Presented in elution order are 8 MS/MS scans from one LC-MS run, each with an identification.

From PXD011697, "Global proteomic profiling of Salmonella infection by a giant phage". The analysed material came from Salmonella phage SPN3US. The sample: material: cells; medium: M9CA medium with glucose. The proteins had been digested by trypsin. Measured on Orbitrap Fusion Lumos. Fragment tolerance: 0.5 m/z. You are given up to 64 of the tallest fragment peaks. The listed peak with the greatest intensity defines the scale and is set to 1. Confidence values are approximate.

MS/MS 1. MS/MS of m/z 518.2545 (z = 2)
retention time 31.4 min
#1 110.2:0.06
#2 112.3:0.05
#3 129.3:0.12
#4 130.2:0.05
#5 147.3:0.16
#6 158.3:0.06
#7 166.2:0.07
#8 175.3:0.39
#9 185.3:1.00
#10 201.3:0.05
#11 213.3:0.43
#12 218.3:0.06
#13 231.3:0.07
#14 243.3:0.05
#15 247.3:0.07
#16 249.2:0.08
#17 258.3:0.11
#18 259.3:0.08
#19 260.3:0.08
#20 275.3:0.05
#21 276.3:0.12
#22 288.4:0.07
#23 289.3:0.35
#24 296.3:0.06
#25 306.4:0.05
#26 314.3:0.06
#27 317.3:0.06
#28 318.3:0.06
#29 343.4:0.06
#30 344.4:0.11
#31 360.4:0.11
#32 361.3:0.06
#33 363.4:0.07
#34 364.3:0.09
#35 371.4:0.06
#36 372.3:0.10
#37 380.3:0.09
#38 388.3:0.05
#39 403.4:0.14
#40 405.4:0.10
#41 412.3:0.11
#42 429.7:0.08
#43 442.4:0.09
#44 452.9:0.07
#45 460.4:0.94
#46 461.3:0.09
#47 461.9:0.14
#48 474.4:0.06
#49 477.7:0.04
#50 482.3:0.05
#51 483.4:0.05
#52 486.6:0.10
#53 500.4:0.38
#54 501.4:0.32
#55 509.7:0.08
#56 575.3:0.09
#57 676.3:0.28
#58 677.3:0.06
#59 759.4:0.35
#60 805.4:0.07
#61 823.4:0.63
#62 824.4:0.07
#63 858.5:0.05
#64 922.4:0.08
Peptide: LVM[Oxidation]TDPSEK
Match confidence: 99%
Formula: C43H74N10O17S
Cleavages seen: 8 of 8
Measured neutral mass: 1034.494 Da
Annotation: 147.3: y1, 276.3: y2, 363.4: y3, 460.4: y4, 575.3: y5, 288.4: y5++, 676.3: y6, 823.4: y7, 412.3: y7++, 461.9: y8++, 213.3: b2, 360.4: b3, 129.3: y1-H2O, 258.3: y2-H2O, 442.4: y4-H2O, 805.4: y7-H2O, 403.4: y7-H2O++, 185.3: a2, 509.7: precursor-H2O++, 677.3: y6 M+1, 824.4: y7 M+1

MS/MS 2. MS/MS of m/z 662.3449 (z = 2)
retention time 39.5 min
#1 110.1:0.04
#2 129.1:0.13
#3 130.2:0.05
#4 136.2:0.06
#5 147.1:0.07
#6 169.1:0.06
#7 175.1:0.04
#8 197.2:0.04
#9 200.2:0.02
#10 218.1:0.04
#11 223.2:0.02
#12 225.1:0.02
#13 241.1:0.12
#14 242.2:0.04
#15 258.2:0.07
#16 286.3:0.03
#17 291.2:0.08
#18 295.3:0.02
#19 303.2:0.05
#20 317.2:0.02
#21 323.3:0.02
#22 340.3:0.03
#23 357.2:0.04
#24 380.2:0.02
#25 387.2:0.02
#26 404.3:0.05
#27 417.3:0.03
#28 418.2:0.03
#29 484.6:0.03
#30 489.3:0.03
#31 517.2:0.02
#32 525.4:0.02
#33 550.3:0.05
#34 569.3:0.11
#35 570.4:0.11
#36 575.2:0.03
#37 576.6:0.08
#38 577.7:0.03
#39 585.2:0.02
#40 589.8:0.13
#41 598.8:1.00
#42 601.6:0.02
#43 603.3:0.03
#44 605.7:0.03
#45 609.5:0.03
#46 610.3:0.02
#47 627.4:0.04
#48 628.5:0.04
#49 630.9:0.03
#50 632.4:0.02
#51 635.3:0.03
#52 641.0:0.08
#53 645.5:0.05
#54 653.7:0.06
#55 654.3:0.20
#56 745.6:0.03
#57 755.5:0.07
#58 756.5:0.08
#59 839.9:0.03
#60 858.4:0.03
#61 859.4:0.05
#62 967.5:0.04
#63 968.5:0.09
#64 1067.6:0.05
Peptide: TRVPDMSAYRK
Match confidence: 99%
Formula: C56H94N18O17S
Cleavages seen: 6 of 10
Measured neutral mass: 1322.675 Da
Annotation: 147.1: y1, 303.2: y2, 755.5: y6, 967.5: y8, 258.2: b2, 357.2: b3, 569.3: b5, 858.4: b8, 129.1: y1-H2O, 286.3: y2-NH3, 241.1: b2-NH3, 340.3: b3-NH3, 654.3: precursor-NH3++, 136.2: immonium Y

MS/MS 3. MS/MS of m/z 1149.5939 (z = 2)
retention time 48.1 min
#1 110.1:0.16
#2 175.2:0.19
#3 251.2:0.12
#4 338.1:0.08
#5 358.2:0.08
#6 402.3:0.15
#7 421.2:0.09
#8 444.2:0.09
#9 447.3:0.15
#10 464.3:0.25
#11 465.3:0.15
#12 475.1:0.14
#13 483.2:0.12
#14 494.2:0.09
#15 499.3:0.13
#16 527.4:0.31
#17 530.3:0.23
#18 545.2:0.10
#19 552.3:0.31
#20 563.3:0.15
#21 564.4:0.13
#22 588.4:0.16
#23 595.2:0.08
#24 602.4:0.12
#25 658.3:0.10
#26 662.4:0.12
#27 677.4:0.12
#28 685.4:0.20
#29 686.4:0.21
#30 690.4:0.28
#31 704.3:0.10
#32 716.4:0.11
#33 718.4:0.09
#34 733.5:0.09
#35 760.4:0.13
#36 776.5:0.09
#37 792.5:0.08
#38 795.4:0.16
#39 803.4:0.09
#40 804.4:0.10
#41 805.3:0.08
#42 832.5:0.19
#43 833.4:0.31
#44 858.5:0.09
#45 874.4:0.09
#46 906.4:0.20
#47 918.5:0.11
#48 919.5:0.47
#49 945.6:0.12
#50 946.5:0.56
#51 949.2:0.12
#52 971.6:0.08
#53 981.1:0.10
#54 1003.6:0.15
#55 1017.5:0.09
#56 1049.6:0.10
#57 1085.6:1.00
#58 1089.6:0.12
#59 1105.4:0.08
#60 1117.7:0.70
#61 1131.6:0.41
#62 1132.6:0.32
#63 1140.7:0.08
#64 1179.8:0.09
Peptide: LSHHLQQM[Oxidation]QHALQQTVGAVR
Match confidence: 90%
Formula: C97H160N34O29S
Cleavages seen: 11 of 19
Measured neutral mass: 2297.173 Da
Annotation: 175.2: y1, 402.3: y4, 602.4: y6, 858.5: y8, 971.6: y9, 1179.8: y11, 981.1: y17++, 1049.6: y18++, 338.1: b3, 475.1: b4, 588.4: b5, 716.4: b6, 447.3: a4, 1140.7: precursor-H2O++, 110.1: immonium H

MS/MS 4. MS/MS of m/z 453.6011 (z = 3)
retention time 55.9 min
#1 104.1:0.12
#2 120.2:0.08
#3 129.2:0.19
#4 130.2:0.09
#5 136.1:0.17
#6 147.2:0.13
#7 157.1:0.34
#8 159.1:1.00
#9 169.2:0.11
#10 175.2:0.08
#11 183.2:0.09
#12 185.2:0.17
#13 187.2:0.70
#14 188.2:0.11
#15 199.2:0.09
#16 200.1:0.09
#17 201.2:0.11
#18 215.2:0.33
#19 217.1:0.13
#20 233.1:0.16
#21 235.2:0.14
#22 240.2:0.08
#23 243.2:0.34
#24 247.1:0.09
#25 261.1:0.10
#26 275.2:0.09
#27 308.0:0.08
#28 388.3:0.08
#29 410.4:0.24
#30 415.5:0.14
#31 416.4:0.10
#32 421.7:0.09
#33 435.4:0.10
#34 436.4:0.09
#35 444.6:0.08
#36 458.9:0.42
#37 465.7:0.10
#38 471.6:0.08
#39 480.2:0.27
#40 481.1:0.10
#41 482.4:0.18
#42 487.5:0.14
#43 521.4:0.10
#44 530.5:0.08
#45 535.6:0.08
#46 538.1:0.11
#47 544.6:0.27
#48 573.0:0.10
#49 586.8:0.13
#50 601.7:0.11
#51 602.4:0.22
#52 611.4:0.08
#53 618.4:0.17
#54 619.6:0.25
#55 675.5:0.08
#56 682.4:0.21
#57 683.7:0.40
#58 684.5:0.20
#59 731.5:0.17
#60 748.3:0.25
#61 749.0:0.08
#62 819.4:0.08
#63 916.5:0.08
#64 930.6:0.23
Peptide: SVLEAQLTELKK
Match confidence: 99%
Formula: C60H107N15O20
Cleavages seen: 8 of 11
Measured neutral mass: 1357.781 Da
Annotation: 147.2: y1, 275.2: y2, 388.3: y3, 618.4: y5, 731.5: y6, 930.6: y8, 465.7: y8++, 530.5: y9++, 586.8: y10++, 187.2: b2, 215.2: b4++, 169.2: b2-H2O, 482.4: b5-H2O, 159.1: a2

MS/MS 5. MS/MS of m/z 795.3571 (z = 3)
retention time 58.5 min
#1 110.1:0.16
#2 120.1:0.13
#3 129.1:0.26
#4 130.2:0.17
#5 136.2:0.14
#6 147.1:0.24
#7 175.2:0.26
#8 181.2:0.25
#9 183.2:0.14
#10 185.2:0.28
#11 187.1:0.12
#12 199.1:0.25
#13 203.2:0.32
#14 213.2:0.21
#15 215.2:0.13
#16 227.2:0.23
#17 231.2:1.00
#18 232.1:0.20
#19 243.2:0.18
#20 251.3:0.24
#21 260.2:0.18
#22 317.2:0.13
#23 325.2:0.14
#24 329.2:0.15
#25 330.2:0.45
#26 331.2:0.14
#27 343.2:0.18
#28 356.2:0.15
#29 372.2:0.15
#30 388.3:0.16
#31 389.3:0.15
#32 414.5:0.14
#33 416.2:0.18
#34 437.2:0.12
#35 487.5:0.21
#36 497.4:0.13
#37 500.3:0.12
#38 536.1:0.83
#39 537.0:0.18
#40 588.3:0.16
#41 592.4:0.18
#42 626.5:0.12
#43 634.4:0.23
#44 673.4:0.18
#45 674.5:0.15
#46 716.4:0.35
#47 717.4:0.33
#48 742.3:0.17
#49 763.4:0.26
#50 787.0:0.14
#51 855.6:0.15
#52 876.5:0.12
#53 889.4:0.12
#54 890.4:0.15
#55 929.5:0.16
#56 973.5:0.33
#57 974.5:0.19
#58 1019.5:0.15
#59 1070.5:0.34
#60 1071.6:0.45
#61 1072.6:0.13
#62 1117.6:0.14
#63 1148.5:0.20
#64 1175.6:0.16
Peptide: C[Carbamidomethyl]PHAM[Oxidation]EIC[Carbamidomethyl]NNAPPLEAFSPGR
Match confidence: 99%
Formula: C100H154N30O32S3
Cleavages seen: 10 of 20
Measured neutral mass: 2383.049 Da
Annotation: 175.2: y1, 232.1: y2, 329.2: y3, 416.2: y4, 634.4: y6, 763.4: y7, 876.5: y8, 973.5: y9, 487.5: y9++, 1070.5: y10, 536.1: y10++, 742.3: b6, 215.2: y2-NH3, 1019.5: b18-H2O++, 110.1: immonium H, 120.1: immonium F, 974.5: y9 M+1

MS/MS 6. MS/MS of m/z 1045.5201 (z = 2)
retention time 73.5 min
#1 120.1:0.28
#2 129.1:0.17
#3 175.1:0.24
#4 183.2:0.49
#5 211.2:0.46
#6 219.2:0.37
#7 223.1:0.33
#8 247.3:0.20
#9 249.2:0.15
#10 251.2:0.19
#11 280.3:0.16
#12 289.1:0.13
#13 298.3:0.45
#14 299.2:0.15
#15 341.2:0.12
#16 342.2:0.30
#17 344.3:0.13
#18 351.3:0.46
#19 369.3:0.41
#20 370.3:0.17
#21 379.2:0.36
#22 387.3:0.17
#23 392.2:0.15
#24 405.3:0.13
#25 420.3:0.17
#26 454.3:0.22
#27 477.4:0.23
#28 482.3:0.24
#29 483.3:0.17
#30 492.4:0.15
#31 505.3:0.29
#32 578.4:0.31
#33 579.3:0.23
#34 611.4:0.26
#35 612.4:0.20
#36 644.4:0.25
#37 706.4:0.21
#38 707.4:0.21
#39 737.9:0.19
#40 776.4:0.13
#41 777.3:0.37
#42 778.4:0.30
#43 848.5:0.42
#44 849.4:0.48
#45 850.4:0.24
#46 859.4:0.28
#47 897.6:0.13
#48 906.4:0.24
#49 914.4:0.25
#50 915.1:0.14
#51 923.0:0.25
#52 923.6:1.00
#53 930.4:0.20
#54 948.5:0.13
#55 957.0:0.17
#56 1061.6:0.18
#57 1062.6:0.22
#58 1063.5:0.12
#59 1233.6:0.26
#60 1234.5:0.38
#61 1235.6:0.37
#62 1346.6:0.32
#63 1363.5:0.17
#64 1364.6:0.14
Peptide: FVPLSALEGDNVAAQSANMR
Match confidence: 99%
Formula: C89H144N26O30S
Cleavages seen: 11 of 19
Measured neutral mass: 2089.026 Da
Annotation: 175.1: y1, 420.3: y3, 578.4: y5, 706.4: y6, 777.3: y7, 848.5: y8, 1061.6: y10, 1233.6: y12, 247.3: b2, 344.3: b3, 914.4: b9, 289.1: y2-NH3, 930.4: y9-NH3, 219.2: a2

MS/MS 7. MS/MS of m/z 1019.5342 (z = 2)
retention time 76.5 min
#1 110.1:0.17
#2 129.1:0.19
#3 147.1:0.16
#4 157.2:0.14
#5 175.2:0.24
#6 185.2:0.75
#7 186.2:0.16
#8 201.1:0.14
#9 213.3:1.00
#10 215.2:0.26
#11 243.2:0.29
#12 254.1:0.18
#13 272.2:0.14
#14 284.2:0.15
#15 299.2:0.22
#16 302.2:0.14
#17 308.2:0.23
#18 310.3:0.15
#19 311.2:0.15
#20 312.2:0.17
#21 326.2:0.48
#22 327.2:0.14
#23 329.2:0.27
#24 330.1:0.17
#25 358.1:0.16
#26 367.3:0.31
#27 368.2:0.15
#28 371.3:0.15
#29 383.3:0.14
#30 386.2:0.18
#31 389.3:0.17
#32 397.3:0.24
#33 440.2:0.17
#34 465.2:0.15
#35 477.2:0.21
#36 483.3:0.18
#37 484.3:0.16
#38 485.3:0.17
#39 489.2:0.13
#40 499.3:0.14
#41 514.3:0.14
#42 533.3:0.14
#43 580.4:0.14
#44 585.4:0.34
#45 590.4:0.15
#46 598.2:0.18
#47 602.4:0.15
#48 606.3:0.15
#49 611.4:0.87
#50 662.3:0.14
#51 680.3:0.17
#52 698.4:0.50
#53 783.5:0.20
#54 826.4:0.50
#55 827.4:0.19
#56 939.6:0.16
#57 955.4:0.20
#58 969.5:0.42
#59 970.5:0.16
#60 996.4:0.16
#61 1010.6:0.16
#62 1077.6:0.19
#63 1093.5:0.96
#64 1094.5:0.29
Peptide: LVIASGGLSM[Oxidation]PGLGASPFGYK
Match confidence: 99%
Formula: C93H148N22O27S
Cleavages seen: 13 of 20
Measured neutral mass: 2037.054 Da
Annotation: 147.1: y1, 310.3: y2, 367.3: y3, 514.3: y4, 611.4: y5, 698.4: y6, 826.4: y8, 939.6: y9, 996.4: y10, 1093.5: y11, 213.3: b2, 326.2: b3, 397.3: b4, 129.1: y1-H2O, 308.2: b3-H2O, 580.4: b7-H2O, 185.2: a2, 1010.6: precursor-H2O++, 827.4: y8 M+1, 1094.5: y11 M+1

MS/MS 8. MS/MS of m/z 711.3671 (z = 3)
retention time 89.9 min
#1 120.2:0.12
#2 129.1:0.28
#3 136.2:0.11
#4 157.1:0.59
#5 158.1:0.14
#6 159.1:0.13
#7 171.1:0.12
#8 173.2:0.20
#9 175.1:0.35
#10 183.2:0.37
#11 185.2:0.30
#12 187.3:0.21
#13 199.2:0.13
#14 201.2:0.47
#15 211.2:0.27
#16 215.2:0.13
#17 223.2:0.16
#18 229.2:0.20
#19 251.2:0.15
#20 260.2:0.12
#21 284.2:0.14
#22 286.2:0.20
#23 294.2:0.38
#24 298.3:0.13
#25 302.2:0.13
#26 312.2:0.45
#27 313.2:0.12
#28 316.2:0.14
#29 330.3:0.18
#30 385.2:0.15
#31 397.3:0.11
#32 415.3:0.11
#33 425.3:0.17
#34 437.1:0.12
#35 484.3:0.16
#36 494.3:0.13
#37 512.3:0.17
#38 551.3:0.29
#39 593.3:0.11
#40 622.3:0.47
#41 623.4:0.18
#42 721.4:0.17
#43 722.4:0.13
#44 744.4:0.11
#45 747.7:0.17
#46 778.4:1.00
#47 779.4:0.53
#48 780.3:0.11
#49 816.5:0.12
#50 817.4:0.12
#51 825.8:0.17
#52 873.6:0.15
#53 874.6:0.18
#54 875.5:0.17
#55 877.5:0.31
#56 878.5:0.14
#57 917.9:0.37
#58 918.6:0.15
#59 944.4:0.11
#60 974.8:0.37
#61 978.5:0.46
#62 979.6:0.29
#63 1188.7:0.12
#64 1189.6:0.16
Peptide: EVTLSVDAEPITVGVANFDR
Match confidence: 99%
Formula: C93H150N24O33
Cleavages seen: 11 of 19
Measured neutral mass: 2131.079 Da
Annotation: 175.1: y1, 551.3: y4, 622.3: y5, 721.4: y6, 778.4: y7, 877.5: y8, 978.5: y9, 1188.7: y11, 229.2: b2, 330.3: b3, 744.4: b7, 944.4: b9, 157.1: y1-H2O, 211.2: b2-H2O, 425.3: b4-H2O, 201.2: a2, 302.2: a3, 415.3: a4, 512.3: b5-H2O or b10-H2O++, 120.2: immonium F, 623.4: y5 M+1, 779.4: y7 M+1, 878.5: y8 M+1